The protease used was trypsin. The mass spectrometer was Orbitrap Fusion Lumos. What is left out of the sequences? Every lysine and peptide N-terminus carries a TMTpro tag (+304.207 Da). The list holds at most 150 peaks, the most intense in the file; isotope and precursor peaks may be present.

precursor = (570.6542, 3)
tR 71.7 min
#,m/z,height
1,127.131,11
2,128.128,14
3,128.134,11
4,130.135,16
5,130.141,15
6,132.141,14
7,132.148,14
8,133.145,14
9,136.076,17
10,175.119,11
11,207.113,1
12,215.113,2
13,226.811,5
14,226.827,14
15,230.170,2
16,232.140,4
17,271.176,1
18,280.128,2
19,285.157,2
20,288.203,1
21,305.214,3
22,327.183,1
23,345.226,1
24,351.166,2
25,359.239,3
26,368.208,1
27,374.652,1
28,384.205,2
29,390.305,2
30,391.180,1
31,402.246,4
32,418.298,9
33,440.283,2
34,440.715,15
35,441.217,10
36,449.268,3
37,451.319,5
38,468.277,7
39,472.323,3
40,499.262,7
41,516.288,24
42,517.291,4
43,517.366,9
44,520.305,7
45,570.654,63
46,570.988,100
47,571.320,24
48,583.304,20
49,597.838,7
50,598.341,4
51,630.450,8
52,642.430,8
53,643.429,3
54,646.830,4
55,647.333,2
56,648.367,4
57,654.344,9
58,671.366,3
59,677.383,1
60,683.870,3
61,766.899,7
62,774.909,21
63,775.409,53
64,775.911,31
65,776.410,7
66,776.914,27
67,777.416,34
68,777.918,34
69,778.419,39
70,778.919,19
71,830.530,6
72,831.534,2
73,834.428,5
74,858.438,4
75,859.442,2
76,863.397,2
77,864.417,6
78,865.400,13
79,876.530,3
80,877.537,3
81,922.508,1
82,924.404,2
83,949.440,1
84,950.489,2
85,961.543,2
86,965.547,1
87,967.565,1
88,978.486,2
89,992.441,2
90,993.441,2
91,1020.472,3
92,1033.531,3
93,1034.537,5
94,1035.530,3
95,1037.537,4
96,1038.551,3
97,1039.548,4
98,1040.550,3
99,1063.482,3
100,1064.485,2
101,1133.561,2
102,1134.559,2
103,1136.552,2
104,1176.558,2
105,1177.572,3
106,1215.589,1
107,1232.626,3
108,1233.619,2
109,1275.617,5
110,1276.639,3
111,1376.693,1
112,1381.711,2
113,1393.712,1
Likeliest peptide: IVLAEVQDNGIGR and a sodium ion in place of a proton (+21.982 Da), position not fixed by the fragments 90%
Taxon: Bdellovibrio bacteriovorus
Identified fragments: {"175.12": "y1", "232.14": "y2", "345.23": "y3", "402.25": "y4", "516.29": "y5", "391.18": "y7++", "440.72": "y8++", "646.83": "y12++", "418.30": "b1", "517.37": "b2", "630.45": "b3", "830.53": "b5", "215.11": "y2-NH3", "499.26": "y5-NH3", "863.40": "y8-NH3", "992.44": "y9-NH3", "1063.48": "y10-NH3", "1176.56": "y11-NH3", "1275.62": "y12-NH3", "390.31": "a1", "570.65": "p+++", "285.16": "int(NGI)", "305.21": "intact tag", "127.13": "reporter", "128.13": "reporter", "128.13": "reporter", "130.14": "reporter", "130.14": "reporter", "132.14": "reporter", "132.15": "reporter", "133.15": "reporter", "441.22": "y8++ isotope", "517.29": "y5 isotope", "570.99": "p+++ isotope", "571.32": "p+++ 2nd isotope", "647.33": "y12++ isotope", "831.53": "b5 isotope", "993.44": "y9-NH3 isotope", "1064.49": "y10-NH3 isotope", "1177.57": "y11-NH3 isotope"}